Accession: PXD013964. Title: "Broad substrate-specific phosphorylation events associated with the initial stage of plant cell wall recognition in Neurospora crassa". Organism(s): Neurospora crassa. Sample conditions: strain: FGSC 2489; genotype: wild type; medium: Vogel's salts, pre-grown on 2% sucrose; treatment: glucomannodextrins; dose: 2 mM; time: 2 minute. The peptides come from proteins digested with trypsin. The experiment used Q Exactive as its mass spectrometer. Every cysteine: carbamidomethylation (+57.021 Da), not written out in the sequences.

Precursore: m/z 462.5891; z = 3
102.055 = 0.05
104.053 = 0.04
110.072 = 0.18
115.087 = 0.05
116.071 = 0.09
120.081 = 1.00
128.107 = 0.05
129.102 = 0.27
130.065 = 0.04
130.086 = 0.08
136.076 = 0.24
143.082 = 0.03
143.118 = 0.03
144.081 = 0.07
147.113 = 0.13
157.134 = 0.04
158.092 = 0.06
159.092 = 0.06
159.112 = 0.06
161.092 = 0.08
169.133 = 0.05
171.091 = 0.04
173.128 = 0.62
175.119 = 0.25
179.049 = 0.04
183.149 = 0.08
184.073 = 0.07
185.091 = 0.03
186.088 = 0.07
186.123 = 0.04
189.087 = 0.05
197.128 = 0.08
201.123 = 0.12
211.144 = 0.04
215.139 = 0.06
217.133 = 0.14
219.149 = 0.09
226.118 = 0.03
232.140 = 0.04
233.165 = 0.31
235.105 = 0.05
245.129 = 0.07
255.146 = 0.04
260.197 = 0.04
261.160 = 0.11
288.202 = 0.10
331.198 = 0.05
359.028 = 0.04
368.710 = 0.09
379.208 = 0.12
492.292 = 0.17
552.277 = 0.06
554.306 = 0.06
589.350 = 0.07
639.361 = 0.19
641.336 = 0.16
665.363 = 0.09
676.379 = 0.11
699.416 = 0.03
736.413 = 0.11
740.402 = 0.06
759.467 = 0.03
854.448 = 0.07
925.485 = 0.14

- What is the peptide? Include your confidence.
  SIFLANVSHELR
P(correct): 99%

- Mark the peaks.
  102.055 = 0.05 imm E
104.053 = 0.04 unknown
110.072 = 0.18 imm H
115.087 = 0.05 unknown
116.071 = 0.09 unknown
120.081 = 1.00 imm F
128.107 = 0.05 unknown
129.102 = 0.27 unknown
130.065 = 0.04 unknown
130.086 = 0.08 unknown
136.076 = 0.24 unknown
143.082 = 0.03 unknown
143.118 = 0.03 unknown
144.081 = 0.07 unknown
147.113 = 0.13 unknown
157.134 = 0.04 unknown
158.092 = 0.06 y1-NH3+
159.092 = 0.06 unknown
159.112 = 0.06 unknown
161.092 = 0.08 unknown
169.133 = 0.05 unknown
171.091 = 0.04 unknown
173.128 = 0.62 a2+
175.119 = 0.25 y1+
179.049 = 0.04 unknown
183.149 = 0.08 unknown
184.073 = 0.07 unknown
185.091 = 0.03 unknown
186.088 = 0.07 internal-AN
186.123 = 0.04 unknown
189.087 = 0.05 unknown
197.128 = 0.08 unknown
201.123 = 0.12 b2+
211.144 = 0.04 unknown
215.139 = 0.06 unknown
217.133 = 0.14 unknown
219.149 = 0.09 unknown
226.118 = 0.03 unknown
232.140 = 0.04 unknown
233.165 = 0.31 internal-IF-CO
235.105 = 0.05 unknown
245.129 = 0.07 unknown
255.146 = 0.04 unknown
260.197 = 0.04 unknown
261.160 = 0.11 internal-IF
288.202 = 0.10 y2+
331.198 = 0.05 unknown
359.028 = 0.04 unknown
368.710 = 0.09 unknown
379.208 = 0.12 unknown
492.292 = 0.17 unknown
552.277 = 0.06 unknown
554.306 = 0.06 y4+
589.350 = 0.07 unknown
639.361 = 0.19 unknown
641.336 = 0.16 y5+
665.363 = 0.09 unknown
676.379 = 0.11 unknown
699.416 = 0.03 unknown
736.413 = 0.11 unknown
740.402 = 0.06 y6+
759.467 = 0.03 unknown
854.448 = 0.07 y7+
925.485 = 0.14 y8+

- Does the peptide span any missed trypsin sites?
  None were missed.